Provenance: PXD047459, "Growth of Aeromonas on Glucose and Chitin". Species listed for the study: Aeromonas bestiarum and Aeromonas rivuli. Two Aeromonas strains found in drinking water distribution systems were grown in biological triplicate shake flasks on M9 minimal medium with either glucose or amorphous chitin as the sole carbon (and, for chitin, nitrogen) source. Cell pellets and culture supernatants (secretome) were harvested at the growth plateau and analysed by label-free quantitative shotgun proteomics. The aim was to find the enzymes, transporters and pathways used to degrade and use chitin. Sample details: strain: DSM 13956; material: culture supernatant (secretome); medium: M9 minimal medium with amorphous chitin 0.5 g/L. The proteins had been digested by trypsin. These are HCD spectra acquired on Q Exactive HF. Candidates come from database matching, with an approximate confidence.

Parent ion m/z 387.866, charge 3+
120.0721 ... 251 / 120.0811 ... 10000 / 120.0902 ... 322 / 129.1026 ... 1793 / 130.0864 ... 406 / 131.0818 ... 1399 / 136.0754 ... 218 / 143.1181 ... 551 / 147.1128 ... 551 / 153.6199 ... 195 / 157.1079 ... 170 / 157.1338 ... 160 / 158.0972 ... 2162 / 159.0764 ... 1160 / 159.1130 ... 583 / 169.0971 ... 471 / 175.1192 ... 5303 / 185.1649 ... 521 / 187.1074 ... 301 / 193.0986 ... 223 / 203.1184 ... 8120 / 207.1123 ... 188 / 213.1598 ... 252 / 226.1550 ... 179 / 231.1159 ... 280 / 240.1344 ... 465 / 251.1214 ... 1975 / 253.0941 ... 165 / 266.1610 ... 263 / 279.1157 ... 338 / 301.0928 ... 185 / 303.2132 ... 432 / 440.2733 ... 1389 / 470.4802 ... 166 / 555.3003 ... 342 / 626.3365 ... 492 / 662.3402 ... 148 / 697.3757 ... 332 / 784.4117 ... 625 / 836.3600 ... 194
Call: FMVSAADHKR 0.99
Theoretical neutral mass: 1160.5761 Da
Matched intensity: 60%
Stretches of unproven order: F1-M2
Fragment matches:
120.0811  imm. F
131.0818  int. SA-CO
157.1079  y1-H2O
159.0764  int. SA
159.1130  int. VS-CO
169.0971  int. VS-H2O
175.1192  y1
187.1074  int. VS
231.1159  int. MV
251.1214  a2
253.0941  int. DH
266.1610  int. HK
279.1157  b2
303.2132  y2
440.2733  y3
555.3003  y4
626.3365  y5
697.3757  y6
784.4117  y7